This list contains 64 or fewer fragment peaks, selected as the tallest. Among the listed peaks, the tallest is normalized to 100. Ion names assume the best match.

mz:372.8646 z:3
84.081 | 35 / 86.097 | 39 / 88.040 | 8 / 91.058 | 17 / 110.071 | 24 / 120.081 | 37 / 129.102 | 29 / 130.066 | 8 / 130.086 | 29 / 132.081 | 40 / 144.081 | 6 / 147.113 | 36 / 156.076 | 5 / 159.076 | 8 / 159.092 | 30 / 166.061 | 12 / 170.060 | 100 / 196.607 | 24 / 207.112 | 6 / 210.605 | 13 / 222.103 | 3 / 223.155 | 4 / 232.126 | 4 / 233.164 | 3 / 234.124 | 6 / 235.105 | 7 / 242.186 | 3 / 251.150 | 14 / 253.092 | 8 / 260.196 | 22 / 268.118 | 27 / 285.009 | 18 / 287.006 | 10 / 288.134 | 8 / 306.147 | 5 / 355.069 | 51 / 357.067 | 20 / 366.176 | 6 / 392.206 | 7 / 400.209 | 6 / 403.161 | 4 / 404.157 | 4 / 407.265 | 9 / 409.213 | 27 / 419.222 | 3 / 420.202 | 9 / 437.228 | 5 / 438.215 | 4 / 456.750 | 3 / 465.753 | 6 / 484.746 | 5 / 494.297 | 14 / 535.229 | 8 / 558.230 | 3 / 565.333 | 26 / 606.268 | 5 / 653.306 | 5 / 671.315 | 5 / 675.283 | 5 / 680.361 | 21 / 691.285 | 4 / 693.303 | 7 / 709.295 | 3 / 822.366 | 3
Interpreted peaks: 147.11 -> y1 +K | 260.20 -> y2 +L | 407.27 -> y3 +F | 494.30 -> y4 +S | 565.33 -> y5 +A | 680.36 -> y6 +N[Deamidated] | 409.21 -> y7^2 +H | 465.75 -> y8^2 +I | 437.23 -> b3 +WIH | 129.10 -> y1-H2O | 130.09 -> y1-NH3 | 242.19 -> y2-H2O | 400.21 -> y7-H2O^2 | 456.75 -> y8-H2O^2 | 419.22 -> b3-H2O | 535.23 -> b4-NH3 | 268.12 -> b4-NH3^2 | 606.27 -> b5-NH3 | 693.30 -> b6-NH3 | 159.08 -> int AS | 207.11 -> int SF-CO | 223.16 -> int IH-CO | 235.11 -> int SF | 251.15 -> int IH | 253.09 -> int HN[Deamidated] | 288.13 -> int ASF-H2O | 306.15 -> int ASF | 366.18 -> int IHN[Deamidated] | 84.08 -> Imm-K-NH3 | 86.10 -> Imm-L/I | 110.07 -> Imm-H | 120.08 -> Imm-F | 159.09 -> Imm-W
Best match: WIHN[Deamidated]ASFLK (99%)
Modifications: deamidation on N4; Elemental formula: C54H77N13O13; Monoisotopic mass: 1115.5764 Da; Mass error: -3.9 ppm; Protein match: Outer membrane protein (PBR_0332, D8DXY3); Protein positions: 953-961; Organism: Segatella baroniae; Order not fixed by the main ion series: none

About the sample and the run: Origin (species): Segatella baroniae B14. Sample conditions: strain: B14; material: cells; medium: M2-B. Proteins were digested with trypsin. The spectra come from Q Exactive HF, and fragmentation was by HCD.